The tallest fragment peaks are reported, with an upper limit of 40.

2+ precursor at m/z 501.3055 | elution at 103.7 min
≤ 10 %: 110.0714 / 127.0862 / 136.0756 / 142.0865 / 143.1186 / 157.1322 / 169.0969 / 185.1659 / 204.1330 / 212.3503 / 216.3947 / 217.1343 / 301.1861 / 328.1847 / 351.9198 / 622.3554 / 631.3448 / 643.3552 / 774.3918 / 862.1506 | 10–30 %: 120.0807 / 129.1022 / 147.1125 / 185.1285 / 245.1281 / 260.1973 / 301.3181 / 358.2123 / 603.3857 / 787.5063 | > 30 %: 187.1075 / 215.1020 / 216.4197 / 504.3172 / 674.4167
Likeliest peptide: DVIAVPFLK
Estimated probability: 0.99
Mods: none
Precursor mass error: +0.7 ppm
Bonds covered: 6 of 8
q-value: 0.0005
Protein's organism: Mus musculus
Residues whose order the peaks leave open: D1-V2, P6-F7
Fragment matches: y1 +K at 147.11, y2 +L at 260.20, y4 +PF at 504.32, y5 +V at 603.39, y6 +A at 674.42, y7 +I at 787.51, b2 +DV at 215.10, b3 +I at 328.18, y1-H2O at 129.10, a2 at 187.11, int IA-CO at 157.13, int IA at 185.13, int PF-CO at 217.13, int PF at 245.13, int PFL at 358.21, Imm-F at 120.08

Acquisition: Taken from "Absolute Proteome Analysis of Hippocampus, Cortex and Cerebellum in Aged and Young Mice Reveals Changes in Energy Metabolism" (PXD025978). Sample from Mus musculus. Enzymatic digestion was performed using trypsin. Acquired on Q Exactive HF with HCD.